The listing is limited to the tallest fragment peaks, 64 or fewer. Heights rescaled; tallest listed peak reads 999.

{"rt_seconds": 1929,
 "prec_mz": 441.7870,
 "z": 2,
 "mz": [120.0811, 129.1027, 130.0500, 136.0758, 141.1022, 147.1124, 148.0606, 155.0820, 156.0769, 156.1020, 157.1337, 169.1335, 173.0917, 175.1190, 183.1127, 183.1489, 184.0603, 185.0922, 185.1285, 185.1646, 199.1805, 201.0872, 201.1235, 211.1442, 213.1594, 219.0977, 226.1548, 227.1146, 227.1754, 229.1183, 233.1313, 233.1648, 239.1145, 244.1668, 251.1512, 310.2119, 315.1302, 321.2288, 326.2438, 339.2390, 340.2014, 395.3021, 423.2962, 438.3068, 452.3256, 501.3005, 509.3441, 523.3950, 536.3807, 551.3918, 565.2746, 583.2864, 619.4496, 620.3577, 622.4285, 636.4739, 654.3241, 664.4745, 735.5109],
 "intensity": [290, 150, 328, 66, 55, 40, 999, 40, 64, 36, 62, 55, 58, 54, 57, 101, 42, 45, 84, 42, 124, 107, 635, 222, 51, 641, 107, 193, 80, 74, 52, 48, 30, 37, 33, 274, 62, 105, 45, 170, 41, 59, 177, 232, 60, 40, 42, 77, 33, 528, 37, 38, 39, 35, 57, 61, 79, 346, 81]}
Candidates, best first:
- KPLVIIAE 0.99
Formula: C42H75N9O11 | Precursor mass error: +1.0 ppm | Intensity explained: 63% | Cleavages seen: 6 of 7 | Cleavage: one end was not made by the enzyme
Identified fragments: 130.05: y1-H2O, 148.06: y1, 157.13: int(IA-CO), 185.13: int(IA), 185.16: int(LV-CO), 199.18: int(II-CO), 201.09: y2-H2O, 211.14: b4-NH3++, 213.16: int(LV), 219.10: y2, 226.15: b2, 227.18: int(II), 310.21: int(PLV), 321.23: b3-H2O, 326.24: int(LVI), 339.24: b3, 423.30: int(PLVI), 438.31: b4, 523.40: a5, 536.38: int(PLVII), 551.39: b5, 664.47: b6, 735.51: b7

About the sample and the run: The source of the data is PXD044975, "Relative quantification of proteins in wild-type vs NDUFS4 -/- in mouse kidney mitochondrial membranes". Source organism: Mus musculus. The sample was digested using trypsin. Fragmentation was carried out by HCD, with Q Exactive HF as the instrument.